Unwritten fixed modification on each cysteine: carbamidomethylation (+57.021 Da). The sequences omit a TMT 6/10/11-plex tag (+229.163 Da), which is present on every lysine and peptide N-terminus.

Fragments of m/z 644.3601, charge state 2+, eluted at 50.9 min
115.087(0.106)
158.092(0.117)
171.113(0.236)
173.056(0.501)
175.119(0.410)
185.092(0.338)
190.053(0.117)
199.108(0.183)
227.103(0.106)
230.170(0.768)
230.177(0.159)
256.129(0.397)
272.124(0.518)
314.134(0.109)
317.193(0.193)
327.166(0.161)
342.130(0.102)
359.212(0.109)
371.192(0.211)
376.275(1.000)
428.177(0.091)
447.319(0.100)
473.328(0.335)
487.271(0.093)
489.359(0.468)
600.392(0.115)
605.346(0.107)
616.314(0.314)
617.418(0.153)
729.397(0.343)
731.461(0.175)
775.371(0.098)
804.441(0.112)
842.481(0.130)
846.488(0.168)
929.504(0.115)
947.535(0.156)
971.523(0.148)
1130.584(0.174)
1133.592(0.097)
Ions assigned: y1-NH3 = 158.092, y1 = 175.119, intact tag = 230.170, internal EAA = 272.124, y3 = 317.193, b1 = 359.212, internal QEL = 371.192, b2 = 487.271, b3 = 616.314, b4 = 729.397, b5 = 842.481, y8 = 929.504, b6 = 971.523
Best match: EQELLEAAR [99%]
Mods: only the fixed ones | Theoretical neutral mass: 1286.7033 Da | Error: +1.8 ppm | Intensity explained: 37% | Cleavages seen: 7 of 8 | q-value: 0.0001 | Observed mass: 1286.706 Da

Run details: Sample source (organism): Homo sapiens. Sample details: run type: fraction series; material: cells; fraction: 1. The proteins underwent trypsin digestion. The peptide ions were fragmented by HCD; the mass spectrometer was Q Exactive HF.